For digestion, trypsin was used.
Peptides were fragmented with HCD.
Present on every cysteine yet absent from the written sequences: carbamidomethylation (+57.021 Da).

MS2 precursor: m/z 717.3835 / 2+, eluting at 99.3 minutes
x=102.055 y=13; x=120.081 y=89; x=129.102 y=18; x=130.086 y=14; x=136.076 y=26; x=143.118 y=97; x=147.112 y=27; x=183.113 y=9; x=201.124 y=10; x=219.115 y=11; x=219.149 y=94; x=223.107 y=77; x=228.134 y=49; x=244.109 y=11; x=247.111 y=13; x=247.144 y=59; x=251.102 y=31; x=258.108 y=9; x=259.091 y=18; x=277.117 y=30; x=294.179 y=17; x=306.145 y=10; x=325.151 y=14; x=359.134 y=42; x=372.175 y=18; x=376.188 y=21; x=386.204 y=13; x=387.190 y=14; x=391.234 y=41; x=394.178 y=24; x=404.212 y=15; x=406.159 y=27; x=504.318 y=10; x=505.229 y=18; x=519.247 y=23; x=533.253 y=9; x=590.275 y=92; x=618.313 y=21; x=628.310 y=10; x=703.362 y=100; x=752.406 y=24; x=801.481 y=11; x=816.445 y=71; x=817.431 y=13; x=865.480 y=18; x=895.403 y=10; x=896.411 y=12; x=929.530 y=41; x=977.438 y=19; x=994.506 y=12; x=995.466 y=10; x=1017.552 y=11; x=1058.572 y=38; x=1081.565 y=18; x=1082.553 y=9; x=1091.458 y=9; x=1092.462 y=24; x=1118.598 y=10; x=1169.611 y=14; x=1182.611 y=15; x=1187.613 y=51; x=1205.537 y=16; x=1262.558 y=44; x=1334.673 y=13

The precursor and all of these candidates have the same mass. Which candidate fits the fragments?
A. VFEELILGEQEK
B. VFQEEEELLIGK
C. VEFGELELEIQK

Option A. b and y ions that find a matching peak: 14 for A, 5 for B and 4 for C.

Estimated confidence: 0.99
Peak identities: 102.055 (imm(E)), 120.081 (imm(F)), 129.102 (y(1)-H2O), 130.086 (y(1)-NH3), 147.112 (y(1)), 219.149 (a(2)), 247.144 (b(2)), 258.108 (int. EQ), 259.091 (int. EE), 277.117 (int. FE), 372.175 (int. EEL), 376.188 (b(3)), 386.204 (y(3)-H2O), 387.190 (y(3)-NH3), 404.212 (y(3)), 406.159 (int. FEE), 505.229 (b(4)), 519.247 (int. FEEL), 533.253 (y(4)), 590.275 (y(5)), 618.313 (b(5)), 703.362 (y(6)), 816.445 (y(7)), 929.530 (y(8)), 1058.572 (y(9)), 1169.611 (y(10)-H2O), 1187.613 (y(10)), 1334.673 (y(11))